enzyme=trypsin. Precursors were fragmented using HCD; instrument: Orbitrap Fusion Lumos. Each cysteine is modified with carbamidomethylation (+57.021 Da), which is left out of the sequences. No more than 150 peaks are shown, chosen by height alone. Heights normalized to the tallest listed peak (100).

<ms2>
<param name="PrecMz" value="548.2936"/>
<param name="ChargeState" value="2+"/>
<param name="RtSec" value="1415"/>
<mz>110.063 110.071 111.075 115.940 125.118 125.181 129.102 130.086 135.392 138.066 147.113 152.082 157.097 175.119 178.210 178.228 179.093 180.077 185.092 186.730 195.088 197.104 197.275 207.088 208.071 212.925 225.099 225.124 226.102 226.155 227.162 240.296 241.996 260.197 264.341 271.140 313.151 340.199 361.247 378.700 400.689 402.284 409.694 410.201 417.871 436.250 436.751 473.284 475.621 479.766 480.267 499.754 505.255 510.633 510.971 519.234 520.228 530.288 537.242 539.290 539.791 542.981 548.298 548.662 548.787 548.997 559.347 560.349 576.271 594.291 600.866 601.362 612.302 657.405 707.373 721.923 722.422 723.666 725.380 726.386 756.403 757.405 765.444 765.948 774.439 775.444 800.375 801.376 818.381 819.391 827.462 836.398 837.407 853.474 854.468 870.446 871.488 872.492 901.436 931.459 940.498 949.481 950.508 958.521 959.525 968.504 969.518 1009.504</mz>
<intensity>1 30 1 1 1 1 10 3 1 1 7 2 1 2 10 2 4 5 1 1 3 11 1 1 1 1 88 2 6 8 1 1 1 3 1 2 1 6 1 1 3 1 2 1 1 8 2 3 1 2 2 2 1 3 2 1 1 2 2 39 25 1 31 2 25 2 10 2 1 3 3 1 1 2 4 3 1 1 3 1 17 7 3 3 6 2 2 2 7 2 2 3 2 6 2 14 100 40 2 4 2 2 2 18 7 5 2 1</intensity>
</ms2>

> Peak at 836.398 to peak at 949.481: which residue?
Gap 113.083: leucine or isoleucine (L/I), residue mass 113.084.

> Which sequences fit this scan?
HSPGGTPTTIK
Assignment confidence: 99%

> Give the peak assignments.
immonium H 110.071, immonium H isotope 111.075, y1-H2O 129.102, y1-NH3 130.086, y1 147.113, int(SP-CO) 157.097, int(SP) 185.092, a2 197.104, b2-H2O 207.088, b2 225.099, b2 isotope 226.102, y2 260.197, int(PGGT) 313.151, y3 361.247, b9-H2O^2+ 409.694, y9^2+ 436.250, y9^2+ isotope 436.751, y10^2+ 479.766, y10^2+ isotope 480.267, b6-H2O 519.234, b6 537.242, precursor-H2O^2+ 539.290, precursor-H2O^2+ isotope 539.791, precursor^2+ 548.298, y5 559.347, y5 isotope 560.349, y8 774.439, y8 isotope 775.444, b9-H2O 818.381, b9-H2O isotope 819.391, b9 836.398, b9 isotope 837.407, y9-H2O 853.474, y9 871.488, y9 isotope 872.492, b10-H2O 931.459, y10-H2O 940.498, b10 949.481, y10 958.521, y10 isotope 959.525

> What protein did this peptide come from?
Plasma kallikrein (KLKB1, A0A1D5Q7U7), residues 170 to 180; it is shared, with other genes numbering 1.

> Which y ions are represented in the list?
y1, y2, y3, y5, y8, y9 and y10.

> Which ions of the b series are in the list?
b2, b6, b9 and b10.

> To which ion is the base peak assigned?
m/z 871.488 corresponds to y9, i.e. the last 9 residues (PGGTPTTIK), charge 1+.